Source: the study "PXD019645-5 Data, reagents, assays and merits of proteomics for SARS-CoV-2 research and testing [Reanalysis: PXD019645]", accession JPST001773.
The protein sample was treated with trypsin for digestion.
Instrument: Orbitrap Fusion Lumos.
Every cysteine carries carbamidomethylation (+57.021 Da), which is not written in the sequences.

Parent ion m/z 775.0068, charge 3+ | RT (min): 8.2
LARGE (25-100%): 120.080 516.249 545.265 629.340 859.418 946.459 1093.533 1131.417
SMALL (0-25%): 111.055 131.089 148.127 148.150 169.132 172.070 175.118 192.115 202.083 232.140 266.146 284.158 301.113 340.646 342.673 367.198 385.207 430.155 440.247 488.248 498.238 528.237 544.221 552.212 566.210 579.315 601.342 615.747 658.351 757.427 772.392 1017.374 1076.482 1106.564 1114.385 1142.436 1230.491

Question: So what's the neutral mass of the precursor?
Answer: Result 2321.999 Da; calc: (m/z − 1.00728) × 3.

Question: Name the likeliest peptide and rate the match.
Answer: NGEENKDDDNVFSSNLPSEGR
Est. probability: 99%

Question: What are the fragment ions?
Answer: 120.08 -> Imm-F, 172.07 -> b2, 175.12 -> y1, 202.08 -> internal SN, 232.14 -> y2, 301.11 -> b3, 430.16 -> b4, 528.24 -> y5-NH3, 545.27 -> y5, 566.21 -> b10++, 615.75 -> b11++, 658.35 -> y6, 772.39 -> y7, 859.42 -> y8, 946.46 -> y9, 1017.37 -> b9, 1076.48 -> y19++, 1093.53 -> y10, 1114.39 -> b10-NH3, 1131.42 -> b10, 1230.49 -> b11

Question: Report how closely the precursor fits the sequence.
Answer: Expected m/z 775.0072; deviation -0.5 ppm.

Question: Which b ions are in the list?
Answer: b2, b3, b4, b9, b10 and b11.

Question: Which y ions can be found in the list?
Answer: y1, y2, y5, y6, y7, y8, y9, y10 and y19.

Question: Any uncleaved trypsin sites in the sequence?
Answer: Missed cleavages: 1; C-terminal to K6.